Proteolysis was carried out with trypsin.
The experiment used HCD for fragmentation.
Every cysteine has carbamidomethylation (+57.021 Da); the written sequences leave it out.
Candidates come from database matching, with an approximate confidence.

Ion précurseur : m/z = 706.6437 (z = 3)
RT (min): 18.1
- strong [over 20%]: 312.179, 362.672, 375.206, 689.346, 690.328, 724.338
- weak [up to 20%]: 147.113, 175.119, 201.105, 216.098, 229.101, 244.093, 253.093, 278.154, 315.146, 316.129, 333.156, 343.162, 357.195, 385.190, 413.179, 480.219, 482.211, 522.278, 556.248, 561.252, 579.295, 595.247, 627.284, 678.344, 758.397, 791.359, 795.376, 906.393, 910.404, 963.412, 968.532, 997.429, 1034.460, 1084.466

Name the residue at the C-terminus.
Arginine, R.

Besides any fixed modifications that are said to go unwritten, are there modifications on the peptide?
Modifications to report: none.

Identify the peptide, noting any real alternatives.
1. NEVHDPVDGASSDAPAEDHR (prob. 0.99)

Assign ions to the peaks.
{"724.338": "y6", "312.179": "y2", "362.672": "y6^2", "595.247": "b5", "795.376": "y7", "963.412": "b9", "910.404": "y8", "244.093": "b2", "791.359": "b7", "997.429": "y9", "175.119": "y1", "627.284": "y5", "561.252": "b11^2", "253.093": "int HD", "1084.466": "y10", "1034.460": "b10", "556.248": "y4", "480.219": "b4", "216.098": "a2", "906.393": "b8", "482.211": "b9^2", "343.162": "b3"}

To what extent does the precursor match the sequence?
We calculate m/z 706.6421, so the error is +2.2 ppm.

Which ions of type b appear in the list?
b2, b3, b4, b5, b7, b8, b9, b10 and b11.

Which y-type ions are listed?
y1, y2, y4, y5, y6, y7, y8, y9 and y10.

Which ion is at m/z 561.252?
The ion at m/z 561.252 is b11^2, corresponding to the first 11 residues (NEVHDPVDGAS), charge 2+.